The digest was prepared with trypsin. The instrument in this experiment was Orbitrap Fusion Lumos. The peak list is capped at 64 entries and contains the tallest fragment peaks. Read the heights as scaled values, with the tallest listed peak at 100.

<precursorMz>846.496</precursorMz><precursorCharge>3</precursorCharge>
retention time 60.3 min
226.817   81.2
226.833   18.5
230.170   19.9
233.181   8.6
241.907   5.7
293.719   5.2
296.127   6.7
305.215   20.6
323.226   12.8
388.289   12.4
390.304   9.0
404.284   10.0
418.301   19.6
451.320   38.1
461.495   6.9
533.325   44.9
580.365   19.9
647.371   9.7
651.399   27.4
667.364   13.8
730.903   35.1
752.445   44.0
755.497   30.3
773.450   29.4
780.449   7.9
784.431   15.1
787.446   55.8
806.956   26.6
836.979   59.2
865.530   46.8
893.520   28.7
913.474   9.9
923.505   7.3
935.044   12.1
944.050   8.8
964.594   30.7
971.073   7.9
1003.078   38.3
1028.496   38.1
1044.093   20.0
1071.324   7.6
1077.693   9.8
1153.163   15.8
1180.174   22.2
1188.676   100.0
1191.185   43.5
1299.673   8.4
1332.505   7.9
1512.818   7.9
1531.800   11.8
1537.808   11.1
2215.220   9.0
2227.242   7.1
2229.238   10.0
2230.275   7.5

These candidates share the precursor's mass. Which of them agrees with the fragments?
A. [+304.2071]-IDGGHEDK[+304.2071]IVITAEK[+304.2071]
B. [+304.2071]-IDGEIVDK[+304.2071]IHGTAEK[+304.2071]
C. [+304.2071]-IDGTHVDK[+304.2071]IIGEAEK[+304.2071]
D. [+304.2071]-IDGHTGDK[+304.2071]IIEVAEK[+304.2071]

Answer: A
Matched b and y fragment ions: 21 for A, 10 for B, 9 for C and 9 for D.

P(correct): 0.99
What each peak is:
305.22  whole tag
390.30  a(1)
418.30  b(1)
451.32  y(1)
533.33  b(2)
580.37  y(2)
647.37  b(4)
651.40  y(3)
730.90  b(8)++
752.45  y(4)
755.50  y(8)++
784.43  b(5)
787.45  b(9)++
836.98  b(10)++
865.53  y(5)
893.52  b(11)++
913.47  b(6)
935.04  b(12)-H2O++
944.05  b(12)++
964.59  y(6)
1003.08  y(13)++
1028.50  b(7)
1044.09  b(14)++
1077.69  y(7)